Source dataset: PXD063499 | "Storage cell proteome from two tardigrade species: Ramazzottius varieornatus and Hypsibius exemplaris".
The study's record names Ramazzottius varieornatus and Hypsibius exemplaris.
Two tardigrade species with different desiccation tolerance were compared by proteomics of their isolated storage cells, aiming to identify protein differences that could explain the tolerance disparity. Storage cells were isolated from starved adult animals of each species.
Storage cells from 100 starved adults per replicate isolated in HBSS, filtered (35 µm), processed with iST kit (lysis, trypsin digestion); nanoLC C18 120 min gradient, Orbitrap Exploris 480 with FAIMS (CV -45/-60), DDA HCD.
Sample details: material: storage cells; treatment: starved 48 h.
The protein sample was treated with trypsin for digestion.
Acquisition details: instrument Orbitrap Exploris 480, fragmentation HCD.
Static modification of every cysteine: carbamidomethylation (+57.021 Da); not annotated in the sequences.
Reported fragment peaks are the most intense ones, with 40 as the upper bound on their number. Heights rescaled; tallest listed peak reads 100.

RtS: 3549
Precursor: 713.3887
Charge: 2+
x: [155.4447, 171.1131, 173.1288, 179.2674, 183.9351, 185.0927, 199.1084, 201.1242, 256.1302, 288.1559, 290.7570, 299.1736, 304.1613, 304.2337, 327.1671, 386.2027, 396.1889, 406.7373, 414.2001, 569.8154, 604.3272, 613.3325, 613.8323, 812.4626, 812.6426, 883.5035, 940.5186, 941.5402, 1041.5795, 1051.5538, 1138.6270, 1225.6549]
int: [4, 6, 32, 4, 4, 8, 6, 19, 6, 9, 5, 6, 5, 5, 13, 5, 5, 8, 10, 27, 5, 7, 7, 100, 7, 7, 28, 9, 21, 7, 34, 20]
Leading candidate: TVSPTGAPAQLVER (99%)
Calculated monoisotopic mass: 1424.7623 Da
Precursor error: +0.4 ppm
Backbone bonds with an ion: 7 of 13
Organism: Hypsibius exemplaris
Labelled peaks: 812.4626 y7+; 1138.6270 y11+; 173.1288 a2+; 940.5186 y9+; 569.8154 y11++; 1041.5795 y10+; 1225.6549 y12+; 201.1242 b2+; 327.1671 int. PTGA; 288.1559 b3+; 406.7373 y7++; 185.0927 int. SP; 883.5035 y8+; 613.8323 y12++ 13C; 613.3325 y12++; 256.1302 int. PTG; 171.1131 int. PT-CO; 199.1084 int. PT; 604.3272 y12-H2O++; 304.1613 y2+; 386.2027 y3-NH3+